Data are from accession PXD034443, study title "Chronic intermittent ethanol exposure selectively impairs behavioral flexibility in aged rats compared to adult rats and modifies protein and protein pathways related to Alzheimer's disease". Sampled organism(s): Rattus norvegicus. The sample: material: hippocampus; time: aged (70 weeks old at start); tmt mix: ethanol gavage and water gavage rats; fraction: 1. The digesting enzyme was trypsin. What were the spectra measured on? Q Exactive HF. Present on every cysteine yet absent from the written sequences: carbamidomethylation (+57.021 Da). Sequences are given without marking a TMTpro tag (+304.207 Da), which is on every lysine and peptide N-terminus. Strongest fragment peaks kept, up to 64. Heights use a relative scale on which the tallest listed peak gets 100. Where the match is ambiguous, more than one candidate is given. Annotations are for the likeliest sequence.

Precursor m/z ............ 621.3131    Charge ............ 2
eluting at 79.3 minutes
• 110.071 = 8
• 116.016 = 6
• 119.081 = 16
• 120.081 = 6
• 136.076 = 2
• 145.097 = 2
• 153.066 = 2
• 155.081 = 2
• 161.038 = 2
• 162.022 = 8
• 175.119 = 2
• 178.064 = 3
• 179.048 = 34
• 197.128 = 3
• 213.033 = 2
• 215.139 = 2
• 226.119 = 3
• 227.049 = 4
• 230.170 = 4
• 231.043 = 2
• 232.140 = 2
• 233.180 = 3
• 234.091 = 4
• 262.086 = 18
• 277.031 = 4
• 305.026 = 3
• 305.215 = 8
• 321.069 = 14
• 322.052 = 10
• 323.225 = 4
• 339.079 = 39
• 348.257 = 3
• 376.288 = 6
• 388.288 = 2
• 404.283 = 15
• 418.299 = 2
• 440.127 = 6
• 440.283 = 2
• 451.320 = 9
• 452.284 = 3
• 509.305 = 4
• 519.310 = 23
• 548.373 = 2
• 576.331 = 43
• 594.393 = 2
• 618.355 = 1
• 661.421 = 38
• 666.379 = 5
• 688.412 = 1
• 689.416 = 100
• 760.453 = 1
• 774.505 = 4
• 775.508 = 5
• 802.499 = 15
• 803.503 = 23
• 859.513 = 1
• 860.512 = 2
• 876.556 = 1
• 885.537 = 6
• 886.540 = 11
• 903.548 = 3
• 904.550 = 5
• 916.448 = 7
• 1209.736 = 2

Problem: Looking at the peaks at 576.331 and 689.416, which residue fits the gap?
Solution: Gap 113.085: leucine or isoleucine (L/I), residue mass 113.084.

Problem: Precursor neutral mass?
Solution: In daltons, 1240.612, from (m/z − 1.00728) × 2.

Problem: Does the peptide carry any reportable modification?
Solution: Negative.

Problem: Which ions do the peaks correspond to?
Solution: y1 (179.048); y2 (339.079); y3 (440.127); b1 (404.283); b2 (519.310); b3 (576.331); b4 (689.416); b5 (802.499); b6 (903.548); y1-H2O (161.038); y2-H2O (321.069); b6-H2O (885.537); a1 (376.288); a4 (661.421); a5 (774.505); internal-LT-H2O (197.128); internal-LT (215.139); internal-TC-CO (234.091); internal-TC (262.086); intact tag (305.215)

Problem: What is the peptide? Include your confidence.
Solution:
- VDGLLTCC, 0.99

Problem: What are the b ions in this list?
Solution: b1, b2, b3, b4, b5 and b6.

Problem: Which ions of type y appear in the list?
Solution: y1, y2 and y3.